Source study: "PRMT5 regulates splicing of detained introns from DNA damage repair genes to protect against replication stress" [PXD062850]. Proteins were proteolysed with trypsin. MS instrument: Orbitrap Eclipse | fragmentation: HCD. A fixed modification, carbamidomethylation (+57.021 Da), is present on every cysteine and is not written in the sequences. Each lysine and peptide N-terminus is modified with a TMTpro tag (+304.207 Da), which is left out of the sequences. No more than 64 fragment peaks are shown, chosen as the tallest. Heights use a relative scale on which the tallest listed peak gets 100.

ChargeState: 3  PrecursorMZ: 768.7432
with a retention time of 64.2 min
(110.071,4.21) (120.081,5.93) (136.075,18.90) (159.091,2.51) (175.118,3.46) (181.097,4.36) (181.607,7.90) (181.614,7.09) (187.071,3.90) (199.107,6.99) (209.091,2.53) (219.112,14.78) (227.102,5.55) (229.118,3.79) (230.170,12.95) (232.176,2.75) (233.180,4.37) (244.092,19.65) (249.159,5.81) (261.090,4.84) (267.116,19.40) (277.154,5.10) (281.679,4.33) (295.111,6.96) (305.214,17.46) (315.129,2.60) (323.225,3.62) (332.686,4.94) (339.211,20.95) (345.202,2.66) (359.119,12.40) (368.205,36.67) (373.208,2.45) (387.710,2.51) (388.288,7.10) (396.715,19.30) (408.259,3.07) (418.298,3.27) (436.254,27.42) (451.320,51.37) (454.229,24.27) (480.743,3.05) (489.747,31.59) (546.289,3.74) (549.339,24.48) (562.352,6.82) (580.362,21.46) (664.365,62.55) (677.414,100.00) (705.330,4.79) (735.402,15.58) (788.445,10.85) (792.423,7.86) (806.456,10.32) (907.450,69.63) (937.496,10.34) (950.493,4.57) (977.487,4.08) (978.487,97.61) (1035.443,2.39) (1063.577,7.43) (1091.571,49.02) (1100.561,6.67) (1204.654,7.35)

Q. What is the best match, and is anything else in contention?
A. {"MIDAGDALIYMEPEK": "very high"}

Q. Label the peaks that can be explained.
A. 677.414 [y3]; 978.487 [b7]; 907.450 [b6]; 664.365 [b3]; 451.320 [y1]; 1091.571 [b8]; 436.254 [b1]; 549.339 [b2]; 580.362 [y2]; 339.211 [y3^2]; 244.092 [int. DAG]; 267.116 [int. YM-CO]; 136.075 [Y immonium]; 305.214 [intact tag]; 735.402 [b4]; 359.119 [int. DAGD]; 788.445 [y4-H2O]; 937.496 [y5]; 806.456 [y4]; 792.423 [b5]; 1063.577 [a8]; 1204.654 [b9]; 199.107 [int. EP-CO]; 295.111 [int. YM]; 562.352 [y2-H2O]; 1100.561 [y6]; 249.159 [int. IY-CO]; 227.102 [int. EP]; 277.154 [int. IY]; 261.090 [int. ME]; 950.493 [a7]; 281.679 [y2-H2O^2]; 187.071 [int. DA]; 229.118 [int. ID]; 408.259 [a1]; 315.129 [int. AGDA]; 209.091 [int. EP-H2O]

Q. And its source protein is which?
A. Leucine--tRNA ligase, cytoplasmic (LARS1, Q9P2J5), residues 498 to 512.